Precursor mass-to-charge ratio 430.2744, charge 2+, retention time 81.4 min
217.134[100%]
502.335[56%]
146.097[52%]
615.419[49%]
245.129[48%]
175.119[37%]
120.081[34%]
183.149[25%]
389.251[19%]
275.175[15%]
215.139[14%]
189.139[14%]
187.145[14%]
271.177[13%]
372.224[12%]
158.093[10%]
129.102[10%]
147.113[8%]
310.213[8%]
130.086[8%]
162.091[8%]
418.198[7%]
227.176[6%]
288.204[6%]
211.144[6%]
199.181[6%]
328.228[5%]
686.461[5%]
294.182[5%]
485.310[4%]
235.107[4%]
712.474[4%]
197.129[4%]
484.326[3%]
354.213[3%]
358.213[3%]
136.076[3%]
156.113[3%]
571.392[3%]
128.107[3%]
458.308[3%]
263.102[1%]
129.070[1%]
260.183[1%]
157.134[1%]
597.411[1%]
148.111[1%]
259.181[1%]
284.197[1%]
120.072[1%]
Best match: [Delta:H(2)C(2)]-FAIITLR (fairly confident)
Mods: an acetaldehyde adduct on the N-terminus
Calculated monoisotopic mass: 858.5327 Da
Precursor error: +1.8 ppm
Matched intensity: 76%
Bonds covered: 6 of 6
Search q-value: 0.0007
Taxon: Treponema denticola
Residues whose order the peaks leave open: none
Ions assigned:
- 120.081: F immonium
- 146.097: a1
- 158.093: y1-NH3
- 175.119: y1
- 187.145: int IT-CO
- 197.129: int IT-H2O
- 199.181: int II-CO
- 215.139: int IT
- 217.134: a2
- 227.176: int II
- 245.129: b2
- 271.177: y2-NH3
- 288.204: y2
- 358.213: b3
- 372.224: y3-NH3
- 389.251: y3
- 484.326: y4-H2O
- 485.310: y4-NH3
- 502.335: y4
- 597.411: y5-H2O
- 615.419: y5
- 686.461: y6

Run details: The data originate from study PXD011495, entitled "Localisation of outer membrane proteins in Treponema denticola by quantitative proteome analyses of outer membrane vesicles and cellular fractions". The specimen is from Treponema denticola ATCC 35405. Conditions of this sample: strain: ATCC 35405. The protease here was trypsin. Instrument: Q Exactive; fragmentation: HCD.